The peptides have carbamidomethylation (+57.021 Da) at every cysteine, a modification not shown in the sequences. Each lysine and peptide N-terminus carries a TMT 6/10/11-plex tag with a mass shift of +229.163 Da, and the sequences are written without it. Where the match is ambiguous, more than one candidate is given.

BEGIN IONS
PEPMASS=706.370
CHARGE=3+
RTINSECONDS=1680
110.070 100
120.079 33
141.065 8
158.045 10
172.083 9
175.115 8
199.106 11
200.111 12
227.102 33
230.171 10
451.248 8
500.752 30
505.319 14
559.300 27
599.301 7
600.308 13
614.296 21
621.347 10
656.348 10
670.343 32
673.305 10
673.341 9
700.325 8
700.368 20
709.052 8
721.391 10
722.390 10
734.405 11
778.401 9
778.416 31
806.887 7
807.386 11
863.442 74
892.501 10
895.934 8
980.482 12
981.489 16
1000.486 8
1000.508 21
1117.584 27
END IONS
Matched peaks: y2 at 505.319; y4 at 721.391; y5 at 778.416; y8 at 1117.584; y8²⁺ at 559.300; b5 at 734.405; b6 at 863.442; b7 at 1000.508; b7²⁺ at 500.752; b10²⁺ at 670.343; b13²⁺ at 806.887; prec-H2O³⁺ at 700.368; internal PE-CO at 199.106; internal PE at 227.102; imm. H at 110.070; imm. F at 120.079; cleaved tag at 230.171; b13²⁺ iso1 at 807.386
Ranking:
1. VGSNFEHPELGTDEK [high]
Molecular formula: C87[13C]8H147N21[15N]2O31; Explained intensity: 69%; Cleavages seen: 6 of 14; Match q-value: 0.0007; Measured neutral mass: 2116.088 Da; Order not shown by the fragments: V1-F5, P8-L10, T12-D13, E14-K15

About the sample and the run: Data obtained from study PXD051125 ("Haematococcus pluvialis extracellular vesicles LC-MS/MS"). The study profiles the proteins of extracellular vesicles isolated from the culture medium of the microalga Haematococcus pluvialis at three growth stages (green vegetative motile, green nonmotile, red nonmotile cyst), grown under high light and sodium acetate stress. Two biological replicates per stage were TMT-labelled, pooled, and fractionated by HPLC before LC-MS/MS. Sample details: organism: Haematococcus pluvialis; material: extracellular vesicles from culture medium; treatment: high light (350 µmol/m2/s) and sodium acetate (45 mM) stress; extract: exosome protein extraction kit, tryptic peptides; method: TMT labelling, HPLC fractionation, LC-MS/MS. Proteolysis: trypsin.